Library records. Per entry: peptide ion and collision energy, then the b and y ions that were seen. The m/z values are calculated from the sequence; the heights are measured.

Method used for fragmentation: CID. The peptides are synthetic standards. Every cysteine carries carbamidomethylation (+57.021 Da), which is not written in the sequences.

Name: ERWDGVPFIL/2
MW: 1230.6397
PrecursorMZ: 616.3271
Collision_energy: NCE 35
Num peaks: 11
245.186 8 y2
472.230 4 b3
489.307 80 y4
494.238 7 b8(2+)
550.780 100 b9(2+)
551.806 2 y9(2+)
587.257 2 b4
588.376 3 y5
743.347 85 b6
987.468 9 b8
1100.552 2 b9

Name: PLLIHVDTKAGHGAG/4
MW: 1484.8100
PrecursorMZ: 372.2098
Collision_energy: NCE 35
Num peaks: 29
199.593 2 y5(2+)
204.098 1 y3
211.144 6 b2
235.111 3 y6(2+)
287.689 11 b5(2+)
299.159 2 y7(2+)
324.228 4 b3
337.223 3 b6(2+)
339.875 3 b9(3+)
341.157 5 y4
349.683 100 y8(2+)
363.554 3 b10(3+)
388.204 2 y12(3+)
394.737 85 b7(2+)
398.178 2 y5
407.196 2 y9(2+)
425.898 12 y13(3+)
428.247 11 b12(3+)
437.312 3 b4
445.261 2 b8(2+)
447.254 27 b13(3+)
456.730 11 y10(2+)
463.593 16 y14(3+)
469.215 14 y6
470.933 6 b14(3+)
509.308 3 b9(2+)
525.260 5 y11(2+)
574.371 4 b5
581.802 3 y12(2+)

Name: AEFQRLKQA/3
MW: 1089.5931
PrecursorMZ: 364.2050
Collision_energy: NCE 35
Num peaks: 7
201.087 14 b2
308.200 2 y5(2+)
372.230 2 y6(2+)
437.251 4 b7(2+)
445.764 100 y7(2+)
501.280 5 b8(2+)
510.285 10 y8(2+)

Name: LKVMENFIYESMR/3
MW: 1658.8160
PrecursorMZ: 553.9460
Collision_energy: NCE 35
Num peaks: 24
242.186 3 b2
306.159 3 y2
343.152 31 y5(2+)
393.191 16 y3
399.694 8 y6(2+)
431.728 14 b7(2+)
472.295 2 b4
473.229 4 y7(2+)
488.270 63 b8(2+)
522.234 27 y4
530.250 3 y8(2+)
569.802 11 b9(2+)
594.771 2 y9(2+)
601.338 3 b5
634.323 13 b10(2+)
660.292 2 y10(2+)
677.839 4 b11(2+)
685.297 100 y5
709.826 2 y11(2+)
715.381 3 b6
743.359 1 b12(2+)
798.381 7 y6
862.449 24 b7
975.533 16 b8

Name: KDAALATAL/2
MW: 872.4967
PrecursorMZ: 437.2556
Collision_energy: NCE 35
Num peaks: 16
132.102 17 y1
203.139 26 y2
244.129 2 b2
304.187 23 y3
315.166 4 b3
336.190 4 b7(2+)
371.708 38 b8(2+)
375.224 69 y4
386.203 9 b4
488.308 7 y5
499.287 79 b5
559.345 2 y6
570.325 33 b6
630.382 5 y7
671.372 43 b7
742.409 100 b8

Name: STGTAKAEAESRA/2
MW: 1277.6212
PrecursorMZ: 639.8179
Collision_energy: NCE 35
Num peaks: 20
333.188 54 y3
418.193 10 b5
431.225 12 y8(2+)
462.231 10 y4
466.743 12 y9(2+)
517.243 10 b11(2+)
533.268 38 y5
546.288 52 b6
595.294 46 b12(2+)
596.302 15 y12(2+)
617.325 29 b7
662.310 40 y6
733.348 100 y7
746.368 17 b8
817.405 4 b9
861.442 50 y8
932.480 25 y9
946.448 27 b10
1033.527 4 y10
1090.549 8 y11

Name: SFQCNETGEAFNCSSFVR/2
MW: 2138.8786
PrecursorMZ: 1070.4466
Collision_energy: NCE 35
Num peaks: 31
421.256 8 y3
508.288 14 y4
523.197 4 b4
595.320 21 y5
637.240 3 b5
752.330 1 y13(2+)
755.350 35 y6
766.282 18 b6
867.330 12 b7
869.393 93 y7
889.367 15 y15(2+)
924.352 4 b8
953.396 43 y16(2+)
1016.462 100 y8
1026.931 7 y17(2+)
1053.394 33 b9
1087.499 96 y9
1124.431 21 b10
1216.542 23 y10
1271.500 28 b11
1273.563 80 y11
1374.611 73 y12
1385.543 11 b12
1503.653 16 y13
1545.573 11 b13
1617.696 15 y14
1632.605 7 b14
1719.637 5 b15
1777.727 14 y15
1866.706 4 b16
1965.774 15 b17

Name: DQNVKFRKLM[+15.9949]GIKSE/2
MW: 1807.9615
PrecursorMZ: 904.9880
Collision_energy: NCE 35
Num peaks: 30
358.136 6 b3
363.187 15 y3
457.204 8 b4
476.271 1 y4
533.293 7 y5
539.308 2 y9(2+)
565.327 2 b9(2+)
585.299 1 b5
638.845 3 b10(2+)
667.356 8 b11(2+)
676.890 10 y11(2+)
680.328 9 y6
723.898 49 b12(2+)
726.424 8 y12(2+)
732.367 7 b6
783.445 12 y13(2+)
787.945 83 b13(2+)
793.412 7 y7
831.461 27 b14(2+)
847.475 100 y14(2+)
888.469 19 b7
921.507 3 y8
1016.564 12 b8
1077.609 8 y9
1129.648 22 b9
1224.677 13 y10
1276.683 10 b10
1333.704 2 b11
1352.772 8 y11
1446.789 28 b12

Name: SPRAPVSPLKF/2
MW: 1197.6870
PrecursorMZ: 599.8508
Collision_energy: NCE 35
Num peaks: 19
294.181 14 y2
341.193 2 b3
396.722 15 b8(2+)
407.265 1 y3
412.230 3 b4
453.264 4 b9(2+)
504.318 14 y4
507.808 4 y9(2+)
509.283 4 b5
517.311 13 b10(2+)
556.335 2 y10(2+)
591.350 38 y5
608.352 14 b6
695.383 46 b7
787.471 2 y7
792.436 1 b8
858.508 2 y8
905.520 100 b9
1033.615 3 b10

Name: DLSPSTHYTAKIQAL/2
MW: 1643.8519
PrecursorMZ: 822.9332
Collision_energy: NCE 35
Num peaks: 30
316.150 2 b3
331.198 5 y3
444.282 6 y4
500.235 3 b5
522.795 4 y9(2+)
537.249 3 b10(2+)
572.377 12 y5
573.319 7 y10(2+)
601.283 2 b6
616.835 2 y11(2+)
643.414 25 y6
657.838 13 b12(2+)
665.362 100 y12(2+)
708.878 40 y13(2+)
721.867 37 b13(2+)
738.342 7 b7
744.461 17 y7
757.386 51 b14(2+)
765.420 49 y14(2+)
901.405 11 b8
907.525 20 y8
1002.453 12 b9
1044.584 8 y9
1073.490 30 b10
1145.631 5 y10
1201.585 15 b11
1232.663 1 y11
1314.669 11 b12
1329.716 8 y12
1442.727 1 b13

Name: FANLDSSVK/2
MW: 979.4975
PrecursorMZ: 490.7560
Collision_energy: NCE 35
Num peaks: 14
147.113 2 y1
219.113 27 b2
246.181 2 y2
333.156 19 b3
381.703 5 y7(2+)
417.222 1 y8(2+)
420.245 13 y4
446.240 12 b4
535.272 42 y5
561.267 7 b5
648.299 25 b6
762.399 100 y7
833.436 12 y8
834.399 6 b8

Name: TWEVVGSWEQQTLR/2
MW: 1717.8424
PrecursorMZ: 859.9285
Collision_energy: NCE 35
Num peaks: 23
288.203 10 y2
389.251 8 y3
417.177 13 b3
516.245 24 b4
517.309 13 y4
602.309 2 y10(2+)
615.314 17 b5
645.368 18 y5
672.335 7 b6
759.367 9 b7
774.410 30 y6
809.405 2 y13(2+)
945.446 10 b8
960.490 27 y7
1047.522 26 y8
1074.489 10 b9
1104.543 100 y9
1202.548 9 b10
1203.612 41 y10
1302.680 14 y11
1330.606 10 b11
1431.723 14 y12
1544.738 6 b13